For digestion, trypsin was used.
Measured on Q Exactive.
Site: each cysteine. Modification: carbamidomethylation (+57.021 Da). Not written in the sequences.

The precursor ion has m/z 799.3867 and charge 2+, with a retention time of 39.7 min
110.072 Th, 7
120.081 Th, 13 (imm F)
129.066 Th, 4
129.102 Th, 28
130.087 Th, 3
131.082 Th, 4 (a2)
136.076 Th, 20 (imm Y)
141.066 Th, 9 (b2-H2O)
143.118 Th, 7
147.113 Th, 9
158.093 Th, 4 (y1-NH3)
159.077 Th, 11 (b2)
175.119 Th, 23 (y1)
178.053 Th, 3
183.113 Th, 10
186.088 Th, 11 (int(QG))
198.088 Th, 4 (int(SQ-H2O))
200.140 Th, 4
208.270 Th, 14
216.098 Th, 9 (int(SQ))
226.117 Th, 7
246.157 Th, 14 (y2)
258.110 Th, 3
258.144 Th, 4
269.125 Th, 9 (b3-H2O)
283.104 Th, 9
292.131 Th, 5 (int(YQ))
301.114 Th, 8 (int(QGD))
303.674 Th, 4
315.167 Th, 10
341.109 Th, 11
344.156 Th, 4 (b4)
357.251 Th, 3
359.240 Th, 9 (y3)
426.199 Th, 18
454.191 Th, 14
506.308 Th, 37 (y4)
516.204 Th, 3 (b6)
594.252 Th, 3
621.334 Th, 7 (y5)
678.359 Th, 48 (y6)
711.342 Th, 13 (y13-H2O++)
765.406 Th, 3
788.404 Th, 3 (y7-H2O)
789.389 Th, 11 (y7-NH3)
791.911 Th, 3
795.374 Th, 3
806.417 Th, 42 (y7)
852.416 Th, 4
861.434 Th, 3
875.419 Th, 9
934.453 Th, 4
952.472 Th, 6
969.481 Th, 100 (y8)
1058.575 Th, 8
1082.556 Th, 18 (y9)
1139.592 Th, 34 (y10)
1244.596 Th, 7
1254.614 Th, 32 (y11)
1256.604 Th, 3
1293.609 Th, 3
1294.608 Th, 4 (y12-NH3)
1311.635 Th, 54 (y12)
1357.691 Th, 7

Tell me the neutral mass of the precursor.
The calculation (m/z − 1.00728) × 2 returns 1596.759 Da.

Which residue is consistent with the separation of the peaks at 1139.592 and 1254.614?
A residue mass of 115.027, that of aspartate (D), matches the observed gap of 115.022.

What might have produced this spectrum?
  ASQGDGIYQGDFLAR: confident

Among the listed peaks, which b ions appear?
b2, b4 and b6.